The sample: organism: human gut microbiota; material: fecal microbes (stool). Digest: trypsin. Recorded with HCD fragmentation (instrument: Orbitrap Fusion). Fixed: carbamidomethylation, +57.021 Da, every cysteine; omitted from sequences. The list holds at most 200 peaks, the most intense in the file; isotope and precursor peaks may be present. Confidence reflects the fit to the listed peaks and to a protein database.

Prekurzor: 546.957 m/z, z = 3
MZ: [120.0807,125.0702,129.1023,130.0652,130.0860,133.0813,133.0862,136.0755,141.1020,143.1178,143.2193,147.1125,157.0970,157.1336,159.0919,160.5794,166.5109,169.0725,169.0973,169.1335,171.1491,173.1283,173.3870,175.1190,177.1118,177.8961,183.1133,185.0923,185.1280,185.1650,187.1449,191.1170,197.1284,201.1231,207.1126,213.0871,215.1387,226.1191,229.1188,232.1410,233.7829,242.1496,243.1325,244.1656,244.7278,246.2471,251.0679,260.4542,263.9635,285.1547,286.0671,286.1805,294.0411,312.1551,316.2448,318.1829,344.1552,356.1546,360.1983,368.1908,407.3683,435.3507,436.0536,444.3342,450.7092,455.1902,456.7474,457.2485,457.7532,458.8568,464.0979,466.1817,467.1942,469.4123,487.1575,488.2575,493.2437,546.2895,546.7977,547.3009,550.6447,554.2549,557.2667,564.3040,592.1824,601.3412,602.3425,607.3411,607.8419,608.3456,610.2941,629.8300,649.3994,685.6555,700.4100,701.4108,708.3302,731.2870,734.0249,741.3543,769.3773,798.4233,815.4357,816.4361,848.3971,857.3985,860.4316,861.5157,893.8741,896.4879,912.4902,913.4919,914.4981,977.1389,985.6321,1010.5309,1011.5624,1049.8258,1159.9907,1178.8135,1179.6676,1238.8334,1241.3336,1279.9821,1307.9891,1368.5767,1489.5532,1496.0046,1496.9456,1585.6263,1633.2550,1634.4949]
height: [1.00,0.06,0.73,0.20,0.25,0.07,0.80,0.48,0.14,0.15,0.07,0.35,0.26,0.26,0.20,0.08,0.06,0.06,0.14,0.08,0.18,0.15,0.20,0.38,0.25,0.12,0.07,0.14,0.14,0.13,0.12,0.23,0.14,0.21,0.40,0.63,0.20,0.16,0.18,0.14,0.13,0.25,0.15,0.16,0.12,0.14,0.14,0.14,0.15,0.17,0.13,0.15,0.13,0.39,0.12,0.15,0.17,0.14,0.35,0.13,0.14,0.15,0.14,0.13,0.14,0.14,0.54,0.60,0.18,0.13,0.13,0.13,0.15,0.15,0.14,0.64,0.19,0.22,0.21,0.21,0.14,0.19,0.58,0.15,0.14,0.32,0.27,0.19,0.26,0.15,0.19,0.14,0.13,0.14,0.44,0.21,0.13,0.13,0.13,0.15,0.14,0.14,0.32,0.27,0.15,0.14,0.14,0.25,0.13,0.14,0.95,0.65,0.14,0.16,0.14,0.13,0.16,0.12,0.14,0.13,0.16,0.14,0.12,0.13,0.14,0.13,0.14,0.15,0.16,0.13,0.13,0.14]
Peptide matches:
1) [Carbamyl]-LQTNGAVPDVLQQGR (90%)
Formula: C68H115N23O24 | Calculated mass: 1637.8485 Da | Bonds covered: 12 of 14 | Order not fixed by the main ion series: T3-G5
Annotated peaks: 129.1023 is a1, 157.0970 is b1, 175.1190 is y1, 232.1410 is y2, 285.1547 is b2, 312.1551 is int(VPD), 344.1552 is int(QTN), 360.1983 is y3, 368.1908 is b3-18, 456.7474 is y8^2, 457.2485 is y8^2 13C, 457.7532 is y8^2 13C2, 488.2575 is y4, 557.2667 is b5, 601.3412 is y5, 610.2941 is b6-18, 700.4100 is y6, 701.4108 is y6 13C, 815.4357 is y7, 816.4361 is y7 13C, 912.4902 is y8, 913.4919 is y8 13C, 914.4981 is y8 13C2, 1011.5624 is y9